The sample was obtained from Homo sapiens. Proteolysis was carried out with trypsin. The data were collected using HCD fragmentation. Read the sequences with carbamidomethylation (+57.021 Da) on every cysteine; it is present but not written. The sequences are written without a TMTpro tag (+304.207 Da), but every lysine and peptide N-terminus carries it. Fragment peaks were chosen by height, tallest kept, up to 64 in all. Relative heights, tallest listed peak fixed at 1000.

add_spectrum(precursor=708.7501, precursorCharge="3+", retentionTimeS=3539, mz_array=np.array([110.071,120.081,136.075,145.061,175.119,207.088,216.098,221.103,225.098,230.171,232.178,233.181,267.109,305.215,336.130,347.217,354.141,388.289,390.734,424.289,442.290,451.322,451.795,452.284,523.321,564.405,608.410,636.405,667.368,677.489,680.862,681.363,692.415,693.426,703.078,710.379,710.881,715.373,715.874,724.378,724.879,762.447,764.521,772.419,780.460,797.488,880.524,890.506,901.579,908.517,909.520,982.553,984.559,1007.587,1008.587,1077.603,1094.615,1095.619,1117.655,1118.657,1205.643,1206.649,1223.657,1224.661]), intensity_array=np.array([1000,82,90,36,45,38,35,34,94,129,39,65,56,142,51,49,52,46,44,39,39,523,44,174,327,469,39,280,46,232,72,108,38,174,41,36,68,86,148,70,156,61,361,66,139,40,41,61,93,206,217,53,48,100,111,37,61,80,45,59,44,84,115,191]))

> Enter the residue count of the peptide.
Number of residues: 14.

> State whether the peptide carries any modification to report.
Negative.

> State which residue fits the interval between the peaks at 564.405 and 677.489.
The observed gap, 113.084, agrees with the residue mass of leucine or isoleucine (L/I), 113.084.

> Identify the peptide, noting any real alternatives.
1. FAIGSQVSEHSIIK (99%)

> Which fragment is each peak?
- y1, 451.322
- y2, 564.405
- y3, 677.489
- y4, 764.521
- y5, 901.579
- y7, 1117.655
- b1, 452.284
- b2, 523.321
- b3, 636.405
- b4, 693.426
- b5, 780.460
- b6, 908.517
- b7, 1007.587
- b8, 1094.615
- b9, 1223.657
- b10²⁺, 680.862
- b11²⁺, 724.378
- y5-H2O²⁺, 442.290
- b5-H2O, 762.447
- b6-H2O, 890.506
- b9-H2O, 1205.643
- b11-H2O²⁺, 715.373
- a1, 424.289
- a3, 608.410
- a6, 880.524
- prec-NH3³⁺, 703.078
- int(GS), 145.061
- int(HS-H2O), 207.088
- int(SQ), 216.098
- int(HS), 225.098
- int(EH), 267.109
- int(SEH-H2O), 336.130
- int(SEH), 354.141
- imm(H), 110.071
- imm(F), 120.081
- tag ion, 305.215
- b10²⁺ isotope, 681.363
- b11-H2O²⁺ isotope, 715.874
- b6 isotope, 909.520
- b7 isotope, 1008.587
- b8 isotope, 1095.619
- y7 isotope, 1118.657

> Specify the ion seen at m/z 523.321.
Ion b2 is the peak at m/z 523.321: the first 2 residues (FA), charge 1+.

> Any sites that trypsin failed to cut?
No, none.

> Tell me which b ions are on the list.
b1, b2, b3, b4, b5, b6, b7, b8, b9, b10 and b11.

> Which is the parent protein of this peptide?
DNA replication licensing factor MCM5 (MCM5, P33992), residues 683 to 696.